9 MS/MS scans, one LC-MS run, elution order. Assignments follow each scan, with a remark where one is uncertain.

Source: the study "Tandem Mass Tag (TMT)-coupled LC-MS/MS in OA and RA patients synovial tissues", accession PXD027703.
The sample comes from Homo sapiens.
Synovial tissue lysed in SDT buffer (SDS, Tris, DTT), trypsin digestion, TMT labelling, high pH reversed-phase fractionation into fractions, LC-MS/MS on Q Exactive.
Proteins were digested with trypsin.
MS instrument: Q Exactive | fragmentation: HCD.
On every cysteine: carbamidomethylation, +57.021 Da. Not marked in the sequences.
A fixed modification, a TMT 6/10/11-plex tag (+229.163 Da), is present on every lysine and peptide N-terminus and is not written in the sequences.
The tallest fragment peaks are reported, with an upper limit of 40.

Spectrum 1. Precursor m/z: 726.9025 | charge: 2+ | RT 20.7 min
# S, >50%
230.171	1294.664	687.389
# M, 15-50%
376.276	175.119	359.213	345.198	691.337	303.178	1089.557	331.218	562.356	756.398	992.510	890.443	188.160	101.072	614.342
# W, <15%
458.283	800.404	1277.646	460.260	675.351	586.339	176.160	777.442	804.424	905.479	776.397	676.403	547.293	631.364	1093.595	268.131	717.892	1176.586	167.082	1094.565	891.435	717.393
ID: ETSQTNWK selected as M+1 [confident]
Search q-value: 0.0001
Measured neutral mass: 1451.790 Da (M+1 peak)
Peaks accounted for:
101.072 → imm Q
230.171 → tag ion
331.218 → a1
359.213 → b1
376.276 → y1
460.260 → b2
547.293 → b3
562.356 → y2
675.351 → b4
676.403 → y3
717.393 → prec-H2O 2+
717.892 → prec-NH3 2+
776.397 → b5
777.442 → y4
890.443 → b6
1093.595 → y7

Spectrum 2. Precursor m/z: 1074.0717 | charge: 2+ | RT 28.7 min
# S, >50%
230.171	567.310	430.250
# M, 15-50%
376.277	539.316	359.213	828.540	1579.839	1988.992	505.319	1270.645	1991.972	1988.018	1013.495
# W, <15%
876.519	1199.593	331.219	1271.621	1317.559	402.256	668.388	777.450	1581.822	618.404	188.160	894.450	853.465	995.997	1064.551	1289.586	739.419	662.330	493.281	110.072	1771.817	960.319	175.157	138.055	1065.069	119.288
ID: EAHPLVASVCNAYEK selected as M+1 [confident]
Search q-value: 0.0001
Measured neutral mass: 2146.129 Da (M+1 peak)
Peaks accounted for:
110.072 → imm H
230.171 → tag ion
331.219 → a1
359.213 → b1
376.277 → y1
402.256 → a2
430.250 → b2
505.319 → y2
539.316 → a3
567.310 → b3
668.388 → y3
739.419 → y4
777.450 → b5
853.465 → y5
876.519 → b6
1013.495 → y6
1065.069 → prec-NH3 2+
1199.593 → y8
1270.645 → y9
1579.839 → y12

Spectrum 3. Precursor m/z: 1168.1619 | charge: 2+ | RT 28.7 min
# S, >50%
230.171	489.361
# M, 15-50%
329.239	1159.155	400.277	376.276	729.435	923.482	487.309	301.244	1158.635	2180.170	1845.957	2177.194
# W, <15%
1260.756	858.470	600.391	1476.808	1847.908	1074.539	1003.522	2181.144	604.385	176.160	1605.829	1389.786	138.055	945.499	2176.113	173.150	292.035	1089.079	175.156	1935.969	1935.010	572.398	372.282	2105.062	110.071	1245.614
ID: VASLEESEGNKQDLK selected as M+1 [confident]
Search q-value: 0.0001
Measured neutral mass: 2334.309 Da (M+1 peak)
Peaks accounted for:
230.171 → tag ion
301.244 → a1
329.239 → b1
372.282 → a2
376.276 → y1
400.277 → b2
487.309 → b3
489.361 → y2
572.398 → a4
600.391 → b4
604.385 → y3
729.435 → b5
858.470 → b6
923.482 → b13 2+
945.499 → b7
1074.539 → b8
1158.635 → prec-H2O 2+
1159.155 → prec-NH3 2+
1245.614 → b10
1260.756 → y7
1389.786 → y8
1845.957 → b13
1935.010 → y13

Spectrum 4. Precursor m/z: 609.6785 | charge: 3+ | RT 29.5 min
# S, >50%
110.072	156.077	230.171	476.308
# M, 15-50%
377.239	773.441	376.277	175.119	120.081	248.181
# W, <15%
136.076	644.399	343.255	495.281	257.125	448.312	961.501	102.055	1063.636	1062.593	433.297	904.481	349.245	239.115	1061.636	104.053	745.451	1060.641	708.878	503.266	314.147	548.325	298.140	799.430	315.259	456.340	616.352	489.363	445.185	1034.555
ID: LIHEDGIIRPYDR selected as M+1 [possible]
Measured neutral mass: 1826.014 Da (M+1 peak)
Peaks accounted for:
102.055 → imm E
110.072 → imm H
136.076 → imm Y
175.119 → y1
230.171 → tag ion
315.259 → a1
343.255 → b1
456.340 → b2
495.281 → y8 2+

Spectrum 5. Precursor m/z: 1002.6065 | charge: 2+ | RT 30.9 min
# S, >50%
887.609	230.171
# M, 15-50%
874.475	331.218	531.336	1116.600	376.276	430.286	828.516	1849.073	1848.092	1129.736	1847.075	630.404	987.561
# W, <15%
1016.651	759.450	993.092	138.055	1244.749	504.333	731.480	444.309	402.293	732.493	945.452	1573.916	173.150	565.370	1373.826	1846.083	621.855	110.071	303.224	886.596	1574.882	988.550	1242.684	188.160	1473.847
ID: TVTVEDLEPGKK selected as M+1 [confident]
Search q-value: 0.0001
Measured neutral mass: 2003.198 Da (M+1 peak)
Peaks accounted for:
230.171 → tag ion
303.224 → a1
331.218 → b1
376.276 → y1
402.293 → a2
430.286 → b2
531.336 → b3
565.370 → y6 2+
630.404 → b4
759.450 → b5
874.475 → b6
887.609 → y4
987.561 → b7
993.092 → prec-H2O 2+
1016.651 → y5
1116.600 → b8
1129.736 → y6
1573.916 → y10

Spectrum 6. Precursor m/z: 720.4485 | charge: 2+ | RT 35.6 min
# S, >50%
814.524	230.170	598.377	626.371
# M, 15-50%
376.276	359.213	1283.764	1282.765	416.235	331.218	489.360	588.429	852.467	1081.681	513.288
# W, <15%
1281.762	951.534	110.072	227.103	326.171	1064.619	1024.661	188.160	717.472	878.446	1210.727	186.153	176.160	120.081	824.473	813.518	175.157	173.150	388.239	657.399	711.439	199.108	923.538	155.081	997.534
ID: EGPIPEVLK [confident]
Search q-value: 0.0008
Measured neutral mass: 1438.882 Da
Peaks accounted for:
155.081 → int. GP
199.108 → int. PE-CO
227.103 → int. PE
230.170 → tag ion
326.171 → int. PEV
331.218 → a1
359.213 → b1
376.276 → y1
388.239 → a2
416.235 → b2
489.360 → y2
513.288 → b3
588.429 → y3
598.377 → a4
626.371 → b4
711.439 → prec-H2O 2+
717.472 → y4
814.524 → y5
824.473 → a6
852.467 → b6
923.538 → a7
951.534 → b7
1024.661 → y7
1064.619 → b8
1081.681 → y8

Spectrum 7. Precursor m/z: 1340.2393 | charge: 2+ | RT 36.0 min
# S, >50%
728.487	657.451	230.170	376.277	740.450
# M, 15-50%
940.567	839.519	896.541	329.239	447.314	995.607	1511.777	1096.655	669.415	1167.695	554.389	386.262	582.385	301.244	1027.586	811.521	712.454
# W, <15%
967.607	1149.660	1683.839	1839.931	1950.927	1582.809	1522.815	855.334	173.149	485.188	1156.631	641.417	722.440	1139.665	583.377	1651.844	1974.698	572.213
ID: VGPVSAVGVTAPEEESPDAPLAK selected as M+1 [confident]
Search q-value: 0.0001
Measured neutral mass: 2678.464 Da (M+1 peak)
Peaks accounted for:
230.170 → tag ion
301.244 → a1
329.239 → b1
376.277 → y1
386.262 → b2
447.314 → y2
485.188 → int. PEEE
554.389 → a4
582.385 → b4
641.417 → a5
657.451 → y4
669.415 → b5
712.454 → a6
722.440 → b6-H2O
728.487 → y5
740.450 → b6
811.521 → a7
839.519 → b7
896.541 → b8
940.567 → y7
995.607 → b9
1027.586 → y8
1096.655 → b10
1156.631 → y9
1167.695 → b11
1511.777 → y12
1522.815 → b14
1582.809 → y13
1839.931 → y16

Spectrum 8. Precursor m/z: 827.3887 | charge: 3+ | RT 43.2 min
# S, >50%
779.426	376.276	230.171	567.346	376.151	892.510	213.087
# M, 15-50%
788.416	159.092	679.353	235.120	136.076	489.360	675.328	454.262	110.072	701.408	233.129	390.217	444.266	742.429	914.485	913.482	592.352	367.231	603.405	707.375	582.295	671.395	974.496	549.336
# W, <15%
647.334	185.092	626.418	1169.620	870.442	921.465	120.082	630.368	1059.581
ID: SDGWLWCGTTTDYDTDK selected as M+1 [probable]
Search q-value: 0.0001
Measured neutral mass: 2479.144 Da (M+1 peak)
Peaks accounted for:
136.076 → imm Y
159.092 → imm W
230.171 → tag ion
376.276 → y1
592.352 → y3
647.334 → a4
675.328 → b4
707.375 → y4
788.416 → b5
870.442 → y5
974.496 → b6

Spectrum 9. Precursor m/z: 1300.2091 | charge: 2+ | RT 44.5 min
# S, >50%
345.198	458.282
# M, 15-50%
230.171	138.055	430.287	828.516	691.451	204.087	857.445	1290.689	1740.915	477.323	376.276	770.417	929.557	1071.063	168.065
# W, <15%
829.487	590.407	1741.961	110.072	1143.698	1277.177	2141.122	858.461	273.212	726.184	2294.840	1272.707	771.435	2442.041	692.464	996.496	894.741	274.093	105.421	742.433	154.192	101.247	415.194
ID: DIPTNSPELEETLTHTITK selected as M+2 [probable]
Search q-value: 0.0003
Measured neutral mass: 2598.404 Da (M+2 peak)
Peaks accounted for:
110.072 → imm H
230.171 → tag ion
345.198 → b1
376.276 → y1
430.287 → a2
458.282 → b2
477.323 → y2
590.407 → y3
691.451 → y4
742.433 → a5
770.417 → b5
828.516 → y5
857.445 → b6
929.557 → y6
1143.698 → y8
1290.689 → prec-NH3 2+